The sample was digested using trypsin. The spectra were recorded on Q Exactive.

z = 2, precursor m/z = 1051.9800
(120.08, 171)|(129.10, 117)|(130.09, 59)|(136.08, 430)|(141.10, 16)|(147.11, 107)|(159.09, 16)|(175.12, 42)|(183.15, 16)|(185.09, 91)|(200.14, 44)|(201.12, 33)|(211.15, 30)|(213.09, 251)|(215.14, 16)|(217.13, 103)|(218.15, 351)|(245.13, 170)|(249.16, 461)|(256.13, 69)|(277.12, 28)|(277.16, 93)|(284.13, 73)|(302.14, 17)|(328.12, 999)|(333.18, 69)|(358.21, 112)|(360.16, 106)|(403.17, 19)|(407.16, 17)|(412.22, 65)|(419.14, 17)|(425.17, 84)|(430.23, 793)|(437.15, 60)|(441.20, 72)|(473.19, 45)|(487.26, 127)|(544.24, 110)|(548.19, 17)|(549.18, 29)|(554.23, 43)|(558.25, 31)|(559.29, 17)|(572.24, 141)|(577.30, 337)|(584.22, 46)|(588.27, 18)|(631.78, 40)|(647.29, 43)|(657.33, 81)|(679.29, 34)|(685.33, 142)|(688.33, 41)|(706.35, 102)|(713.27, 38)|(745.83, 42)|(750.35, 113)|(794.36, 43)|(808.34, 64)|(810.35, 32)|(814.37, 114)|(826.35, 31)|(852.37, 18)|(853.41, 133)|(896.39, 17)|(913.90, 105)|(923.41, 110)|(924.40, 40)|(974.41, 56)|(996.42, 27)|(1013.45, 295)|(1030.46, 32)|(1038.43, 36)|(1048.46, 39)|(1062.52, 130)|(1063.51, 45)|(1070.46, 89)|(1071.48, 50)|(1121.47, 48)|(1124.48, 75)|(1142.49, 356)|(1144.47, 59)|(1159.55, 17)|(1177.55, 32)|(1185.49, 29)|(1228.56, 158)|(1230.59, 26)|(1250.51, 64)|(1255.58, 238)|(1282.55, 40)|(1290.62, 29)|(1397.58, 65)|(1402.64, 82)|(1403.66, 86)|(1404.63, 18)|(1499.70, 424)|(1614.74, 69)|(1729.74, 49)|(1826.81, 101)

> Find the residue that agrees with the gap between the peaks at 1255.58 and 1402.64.
A residue mass of 147.07, that of phenylalanine (F), matches the observed gap of 147.06.

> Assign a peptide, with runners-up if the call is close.
1. YLPDDPFLEC(cam)FEFPDAK	99%

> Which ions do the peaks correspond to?
147.11 y1; 218.15 y2; 333.18 y3; 430.23 y4; 577.30 y5; 706.35 y6; 853.41 y7; 1013.45 y8; 1142.49 y9; 1255.58 y10; 1402.64 y11; 1499.70 y12; 750.35 y12^2; 1614.74 y13; 1729.74 y14; 1826.81 y15; 913.90 y15^2; 277.16 b2; 129.10 y1-H2O; 130.09 y1-NH3; 200.14 y2-H2O; 201.12 y2-NH3; 412.22 y4-H2O; 559.29 y5-H2O; 688.33 y6-H2O; 996.42 y8-NH3; 1124.48 y9-H2O; 249.16 a2; 183.15 internal-LP-CO; 185.09 internal-PD-CO; 211.15 internal-LP; 213.09 internal-PD; 217.13 internal-PF-CO; 245.13 internal-PF; 277.12 internal-FE; 284.13 internal-PDA; 328.12 internal-PDD; 358.21 internal-PFL; 360.16 internal-DPF; 403.17 internal-LEC(cam); 419.14 internal-EC(cam)F-H2O; 425.17 internal-PDDP; 437.15 internal-EC(cam)F; 441.20 internal-LPDD; 487.26 internal-PFLE; 572.24 internal-PDDPF; 584.22 internal-C(cam)FEF; 647.29 internal-PFLEC(cam); 685.33 internal-PDDPFL; 794.36 internal-PFLEC(cam)F; 120.08 imm(F); 136.08 imm(Y)